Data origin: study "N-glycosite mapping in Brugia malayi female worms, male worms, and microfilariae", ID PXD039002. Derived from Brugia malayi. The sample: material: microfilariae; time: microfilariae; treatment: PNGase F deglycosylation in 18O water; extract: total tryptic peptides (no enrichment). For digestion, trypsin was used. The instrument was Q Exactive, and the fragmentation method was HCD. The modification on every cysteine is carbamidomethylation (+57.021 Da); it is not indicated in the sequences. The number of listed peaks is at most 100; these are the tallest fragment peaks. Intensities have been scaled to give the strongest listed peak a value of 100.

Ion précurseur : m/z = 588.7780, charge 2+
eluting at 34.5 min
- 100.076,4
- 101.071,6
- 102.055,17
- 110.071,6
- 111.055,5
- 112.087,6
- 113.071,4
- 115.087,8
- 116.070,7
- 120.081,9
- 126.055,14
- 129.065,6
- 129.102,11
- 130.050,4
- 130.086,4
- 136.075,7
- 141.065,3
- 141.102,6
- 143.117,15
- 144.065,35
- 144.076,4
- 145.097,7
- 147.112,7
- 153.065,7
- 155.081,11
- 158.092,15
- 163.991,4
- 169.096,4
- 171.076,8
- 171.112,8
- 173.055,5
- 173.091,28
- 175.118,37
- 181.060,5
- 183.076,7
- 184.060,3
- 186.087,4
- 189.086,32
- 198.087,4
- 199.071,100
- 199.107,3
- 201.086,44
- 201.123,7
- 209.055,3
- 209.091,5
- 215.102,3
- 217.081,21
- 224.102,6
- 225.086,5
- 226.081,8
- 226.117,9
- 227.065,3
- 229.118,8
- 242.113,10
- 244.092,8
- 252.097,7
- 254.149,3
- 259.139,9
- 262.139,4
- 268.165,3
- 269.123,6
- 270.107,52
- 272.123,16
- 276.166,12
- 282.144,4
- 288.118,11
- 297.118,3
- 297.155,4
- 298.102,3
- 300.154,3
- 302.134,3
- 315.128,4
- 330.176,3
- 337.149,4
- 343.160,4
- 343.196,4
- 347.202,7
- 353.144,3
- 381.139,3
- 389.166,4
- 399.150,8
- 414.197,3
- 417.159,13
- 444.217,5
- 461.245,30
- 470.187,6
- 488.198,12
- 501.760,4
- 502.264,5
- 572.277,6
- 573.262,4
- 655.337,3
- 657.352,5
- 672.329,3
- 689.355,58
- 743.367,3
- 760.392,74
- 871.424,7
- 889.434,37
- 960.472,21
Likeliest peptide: DTAEAVENATR 99%
Mods: none
Precursor mass error: -0.3 ppm
Intensity explained: 73%
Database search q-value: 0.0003
Protein's organism: Brugia malayi
Measured neutral mass: 1175.541 Da
Stretches of unproven order: D1-T2, V6-E7
Interpreted peaks:
mz,ion
199.071,b2-H2O
760.392,y7
689.355,y6
270.107,b3-H2O
201.086,int(AE)
889.434,y8
175.118,y1
189.086,a2
461.245,y4
173.091,int(TA)
960.472,y9
217.081,b2
102.055,imm(E)
272.123,int(AEA)
158.092,y1-NH3
143.117,int(AV-CO)
417.159,b4
276.166,y2
488.198,b5
155.081,int(TA-H2O)
288.118,b3
259.139,y2-NH3
399.150,b4-H2O
244.092,int(EN)
226.081,int(EN-H2O)
171.112,int(AV)
229.118,int(VE)
145.097,int(TA-CO)
347.202,y3
871.424,y8-H2O
201.123,int(VE-CO)
183.076,int(AE-H2O)
470.187,b5-H2O
572.277,y5-H2O
112.087,imm(R-NH3)
444.217,y4-NH3
282.144,int(EAV-H2O)
343.160,int(VEN)
573.262,y5-NH3
186.087,int(NA)
315.128,int(ENA)
389.166,a4
302.134,int(TAE)
743.367,y7-NH3
297.118,int(ENA-H2O)
330.176,y3-NH3
672.329,y6-NH3
300.154,int(EAV)
414.197,int(AVEN)